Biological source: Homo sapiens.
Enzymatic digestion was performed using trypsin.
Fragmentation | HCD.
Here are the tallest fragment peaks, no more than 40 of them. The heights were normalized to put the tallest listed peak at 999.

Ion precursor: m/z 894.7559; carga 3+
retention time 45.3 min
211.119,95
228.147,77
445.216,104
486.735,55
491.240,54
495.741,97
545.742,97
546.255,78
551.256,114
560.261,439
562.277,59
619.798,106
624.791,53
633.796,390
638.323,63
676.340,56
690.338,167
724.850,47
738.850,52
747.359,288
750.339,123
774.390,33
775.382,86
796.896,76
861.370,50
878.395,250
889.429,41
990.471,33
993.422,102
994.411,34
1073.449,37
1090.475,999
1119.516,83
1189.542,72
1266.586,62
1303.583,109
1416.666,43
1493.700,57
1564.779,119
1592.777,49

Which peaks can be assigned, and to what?
491.24 = y4, 562.28 = y5 +A, 750.34 = y7 +GM, 878.40 = y8 +Q, 993.42 = y9 +D, 1090.48 = y10 +P, 545.74 = y10++, 1189.54 = y11 +V, 1303.58 = y12 +N, 1416.67 = y13 +L, 228.15 = b2 +AR, 638.32 = b6, 775.38 = b7 +H, 889.43 = b8 +N, 445.22 = b8++, 990.47 = b9 +T, 495.74 = b9++, 1119.52 = b10 +E, 560.26 = b10++, 1266.59 = b11 +F, 633.80 = b11++, 690.34 = b12++ +L, 1493.70 = b13 +N, 747.36 = b13++, 1592.78 = b14 +V, 796.90 = b14++, 861.37 = y8-NH3, 1073.45 = y10-NH3, 211.12 = b2-NH3, 486.74 = b9-H2O++, 551.26 = b10-H2O++, 624.79 = b11-H2O++, 738.85 = b13-NH3++, 1564.78 = a14

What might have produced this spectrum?
ARPPSEHNTEFLNVPDQGMAGMQR (confidence 99%)